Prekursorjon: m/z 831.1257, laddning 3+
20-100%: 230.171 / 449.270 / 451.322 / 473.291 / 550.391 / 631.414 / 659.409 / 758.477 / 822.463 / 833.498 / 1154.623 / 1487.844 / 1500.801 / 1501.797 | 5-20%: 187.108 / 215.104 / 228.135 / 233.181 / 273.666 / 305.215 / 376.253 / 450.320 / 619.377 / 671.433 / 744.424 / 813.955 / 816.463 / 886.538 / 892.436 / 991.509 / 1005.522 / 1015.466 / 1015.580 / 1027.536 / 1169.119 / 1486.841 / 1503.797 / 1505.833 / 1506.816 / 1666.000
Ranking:
- [+304.2071]-NSAEEGLPANSALDNRPK[+304.2071] (0.60)
Peak annotations: whole tag at 305.215; y1 at 451.322; b6 at 892.436; b7 at 1005.522; y11 at 1486.841; y11 iso1 at 1487.844

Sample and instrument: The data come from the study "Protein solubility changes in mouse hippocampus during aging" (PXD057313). The sample was sourced from Mus musculus. The sample: run type: fraction series; material: hippocampus; fraction: 34. Enzymatic digestion was performed using trypsin. Measured on Orbitrap Exploris 480 (HCD).